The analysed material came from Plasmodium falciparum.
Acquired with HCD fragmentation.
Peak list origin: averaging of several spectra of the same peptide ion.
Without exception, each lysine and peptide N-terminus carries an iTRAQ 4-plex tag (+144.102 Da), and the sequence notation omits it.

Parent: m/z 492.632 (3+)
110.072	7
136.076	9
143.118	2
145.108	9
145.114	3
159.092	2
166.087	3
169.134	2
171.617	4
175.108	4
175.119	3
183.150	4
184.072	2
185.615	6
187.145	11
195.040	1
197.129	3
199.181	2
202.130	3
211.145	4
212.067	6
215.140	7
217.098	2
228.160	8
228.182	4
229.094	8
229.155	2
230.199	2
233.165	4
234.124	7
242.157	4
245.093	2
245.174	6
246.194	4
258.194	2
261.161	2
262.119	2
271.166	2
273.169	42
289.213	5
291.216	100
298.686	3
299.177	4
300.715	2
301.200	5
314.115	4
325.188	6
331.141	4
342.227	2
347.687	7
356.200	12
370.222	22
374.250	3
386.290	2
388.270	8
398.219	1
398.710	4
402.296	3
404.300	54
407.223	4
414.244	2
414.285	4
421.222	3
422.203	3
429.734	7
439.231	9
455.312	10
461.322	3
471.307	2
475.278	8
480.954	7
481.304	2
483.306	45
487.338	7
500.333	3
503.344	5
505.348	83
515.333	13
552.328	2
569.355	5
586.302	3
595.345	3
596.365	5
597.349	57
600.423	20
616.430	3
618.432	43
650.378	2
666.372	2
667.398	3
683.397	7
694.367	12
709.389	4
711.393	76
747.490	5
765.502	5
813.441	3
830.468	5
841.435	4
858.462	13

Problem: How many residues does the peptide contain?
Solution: 11 residues in total.

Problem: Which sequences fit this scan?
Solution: GAPLNNFLTLK, probability 99%

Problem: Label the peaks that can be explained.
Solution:
m/z 291.22: y1
m/z 404.30: y2
m/z 505.35: y3
m/z 618.43: y4
m/z 765.50: y5
m/z 202.13: b1
m/z 273.17: b2
m/z 370.22: b3
m/z 483.31: b4
m/z 597.35: b5
m/z 711.39: b6
m/z 858.46: b7
m/z 386.29: y2-H2O
m/z 487.34: y3-H2O
m/z 600.42: y4-H2O
m/z 300.72: y4-H2O²⁺
m/z 747.49: y5-H2O
m/z 374.25: y5-H2O²⁺
m/z 694.37: b6-NH3
m/z 841.44: b7-NH3
m/z 245.17: a2
m/z 342.23: a3
m/z 455.31: a4
m/z 569.36: a5
m/z 683.40: a6
m/z 830.47: a7
m/z 183.15: internal PL-CO
m/z 187.15: internal LT-CO
m/z 197.13: internal LT-H2O
m/z 211.15: internal PL
m/z 215.14: internal LT
m/z 229.09: internal NN
m/z 233.17: internal FL-CO
m/z 234.12: internal NF-CO
m/z 261.16: internal FL
m/z 262.12: internal NF
m/z 325.19: internal PLN
m/z 439.23: internal PLNN
m/z 586.30: internal PLNNF
m/z 145.11: tag ion

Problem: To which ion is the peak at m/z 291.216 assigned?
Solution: m/z 291.216 is labelled y1, which refers to the last residue (K), charge 1+.

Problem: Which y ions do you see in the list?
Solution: y1, y2, y3, y4 and y5.

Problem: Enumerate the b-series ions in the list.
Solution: b1, b2, b3, b4, b5, b6 and b7.